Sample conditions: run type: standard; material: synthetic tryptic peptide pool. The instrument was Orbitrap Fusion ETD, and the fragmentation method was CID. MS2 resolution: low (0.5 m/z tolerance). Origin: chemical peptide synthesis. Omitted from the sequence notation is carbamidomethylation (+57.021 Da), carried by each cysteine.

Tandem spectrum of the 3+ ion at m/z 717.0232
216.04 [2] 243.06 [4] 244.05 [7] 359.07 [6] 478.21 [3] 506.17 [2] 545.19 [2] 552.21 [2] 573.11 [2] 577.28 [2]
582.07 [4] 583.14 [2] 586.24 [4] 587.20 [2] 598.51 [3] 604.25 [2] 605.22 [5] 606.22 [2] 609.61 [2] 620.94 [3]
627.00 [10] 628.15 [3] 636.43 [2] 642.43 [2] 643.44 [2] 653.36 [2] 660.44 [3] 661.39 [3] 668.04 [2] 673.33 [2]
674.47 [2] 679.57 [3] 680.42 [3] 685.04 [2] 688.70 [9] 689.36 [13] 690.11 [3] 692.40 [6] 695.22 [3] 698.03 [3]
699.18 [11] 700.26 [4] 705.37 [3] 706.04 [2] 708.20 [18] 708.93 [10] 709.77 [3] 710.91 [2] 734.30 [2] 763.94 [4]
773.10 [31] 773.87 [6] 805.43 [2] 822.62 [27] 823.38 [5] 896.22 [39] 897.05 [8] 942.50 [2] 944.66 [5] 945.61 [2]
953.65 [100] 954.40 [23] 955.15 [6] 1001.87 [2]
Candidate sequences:
1) GWDFVEGYFHQFFLTKK (99%)
PTMs: none | Calculated mass: 2148.0469 Da | Precursor mass error: +0.4 ppm | Intensity explained: 53% | Cleavages seen: 6 of 16
Peak assignments:
953.65,y15^2
896.22,y14^2
773.10,y12^2
822.62,y13^2
708.20,y11^2
244.05,b2
359.07,b3
605.22,b5
598.51,y9^2
506.17,b4
734.30,b6
606.22,b5 M+1